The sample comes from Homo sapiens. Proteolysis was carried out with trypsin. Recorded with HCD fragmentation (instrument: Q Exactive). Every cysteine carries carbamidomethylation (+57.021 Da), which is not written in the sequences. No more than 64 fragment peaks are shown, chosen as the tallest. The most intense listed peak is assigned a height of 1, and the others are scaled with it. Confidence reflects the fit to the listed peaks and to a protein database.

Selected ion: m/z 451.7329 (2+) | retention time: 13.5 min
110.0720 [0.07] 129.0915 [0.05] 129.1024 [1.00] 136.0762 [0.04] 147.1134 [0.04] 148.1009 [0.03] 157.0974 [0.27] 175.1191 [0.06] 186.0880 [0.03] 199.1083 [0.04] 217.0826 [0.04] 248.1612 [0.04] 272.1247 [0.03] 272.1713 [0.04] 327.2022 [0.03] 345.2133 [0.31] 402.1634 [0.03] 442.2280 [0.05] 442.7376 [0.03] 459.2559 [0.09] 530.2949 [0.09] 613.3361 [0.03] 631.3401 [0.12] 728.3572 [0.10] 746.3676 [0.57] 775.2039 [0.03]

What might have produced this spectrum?
GVDTANPTK 99%

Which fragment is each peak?
y1 147.1134
y2 248.1612
y3 345.2133
y4 459.2559
y5 530.2949
y6 631.3401
y7 746.3676
b2 157.0974
b3 272.1247
y3-18 327.2022
y4-17 442.2280
y6-18 613.3361
y7-18 728.3572
a2 129.1024
internal AN 186.0880
internal PT 199.1083
internal DT 217.0826
internal DTAN 402.1634

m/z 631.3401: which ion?
m/z 631.3401 is due to y6, that is, the last 6 residues (TANPTK), charge 1+.